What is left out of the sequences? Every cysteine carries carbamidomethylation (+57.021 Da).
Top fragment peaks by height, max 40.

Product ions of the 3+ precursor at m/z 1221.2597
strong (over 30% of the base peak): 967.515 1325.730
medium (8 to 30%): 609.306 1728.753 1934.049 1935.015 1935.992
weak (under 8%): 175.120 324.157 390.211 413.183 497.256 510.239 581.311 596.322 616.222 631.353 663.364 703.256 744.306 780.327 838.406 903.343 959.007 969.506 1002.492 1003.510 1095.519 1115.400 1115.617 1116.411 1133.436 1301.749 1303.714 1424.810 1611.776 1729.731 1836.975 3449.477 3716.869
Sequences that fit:
1. DEQDGASAETEPWAAAVPPEWVPIIQQDIQSQR (prob. 90%)
Modifications: none
Formula: C160H241N43O56
Theoretical neutral mass: 3660.7332 Da
Error: +6.6 ppm
Matched intensity: 81%
Cleavages seen: 12 of 32
Organism: Homo sapiens
Observed mass: 3660.757 Da
Stretches of unproven order: D1-A6, A8-E9, T10-E11, P12-V17, P19-W21, P23-I25, Q26-D28, I29-Q30, S31-Q32
Labelled peaks: y1 at 175.120; internal PPE at 324.157; y3 at 390.211; internal EPW at 413.183; internal PWAAA at 497.256; internal PPEW at 510.239; internal PWAAAV at 596.322; internal PPEWV at 609.306; b6 at 616.222; y5 at 631.353; y11^2 at 663.364; b7 at 703.256; b9 at 903.343; y16-NH3^2 at 959.007; y16^2 at 967.515; y8 at 1002.492; b11-H2O at 1115.400; b11-NH3 at 1116.411; b11 at 1133.436; y11 at 1325.730; y12 at 1424.810; b17 at 1728.753; y15 at 1836.975; y16 at 1934.049

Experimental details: Sample source (organism): Homo sapiens. The digest was prepared with trypsin. Fragmentation: HCD.